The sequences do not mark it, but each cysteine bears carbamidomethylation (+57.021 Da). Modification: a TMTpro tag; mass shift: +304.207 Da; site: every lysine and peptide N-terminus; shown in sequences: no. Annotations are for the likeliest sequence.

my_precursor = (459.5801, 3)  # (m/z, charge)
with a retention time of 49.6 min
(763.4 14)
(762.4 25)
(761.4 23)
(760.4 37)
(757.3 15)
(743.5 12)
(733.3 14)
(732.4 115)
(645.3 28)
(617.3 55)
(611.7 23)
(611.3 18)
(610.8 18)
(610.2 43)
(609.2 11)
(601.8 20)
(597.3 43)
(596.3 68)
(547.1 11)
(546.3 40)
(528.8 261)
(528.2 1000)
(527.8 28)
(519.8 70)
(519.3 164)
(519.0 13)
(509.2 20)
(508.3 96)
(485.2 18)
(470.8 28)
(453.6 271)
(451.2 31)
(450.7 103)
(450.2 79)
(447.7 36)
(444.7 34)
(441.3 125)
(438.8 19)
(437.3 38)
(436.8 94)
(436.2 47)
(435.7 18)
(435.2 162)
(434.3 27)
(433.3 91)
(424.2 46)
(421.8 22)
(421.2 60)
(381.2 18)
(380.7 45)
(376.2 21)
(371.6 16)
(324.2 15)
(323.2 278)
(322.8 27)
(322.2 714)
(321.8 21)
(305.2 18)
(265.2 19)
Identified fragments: y2 (322.2), y4 (508.3), y5 (645.3), y6 (760.4), y6(2+) (380.7), y8(2+) (444.7), b1 (376.2), b3 (546.3), b4 (617.3), b5 (732.4), b6(2+) (435.2), b7(2+) (470.8), b8(2+) (528.2), b9(2+) (601.8), b8-H2O(2+) (519.3), parent-H2O(3+) (453.6), y4+i (509.2), b3+i (547.1), b5+i (733.3), y6+i (761.4)
Proposed peptide: ALGADHADFR 0.99
Modifications: only the fixed ones
Monoisotopic mass: 1375.7169 Da
Intensity explained: 60%
Bonds covered: 9 of 9
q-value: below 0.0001
Observed mass: 1375.718 Da
Residues the ladder does not order: none

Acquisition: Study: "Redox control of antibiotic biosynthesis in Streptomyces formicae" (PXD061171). This sample is of Streptomyces formicae origin. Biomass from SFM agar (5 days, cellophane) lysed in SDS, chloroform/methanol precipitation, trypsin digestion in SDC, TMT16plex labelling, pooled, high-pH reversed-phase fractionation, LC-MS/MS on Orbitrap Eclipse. Recorded for this sample: material: whole-cell biomass; medium: SFM agar; time: 5 days growth. The sample was digested using trypsin. Spectra were recorded on Orbitrap Eclipse using CID fragmentation. MS2 resolution: low (0.5 m/z tolerance).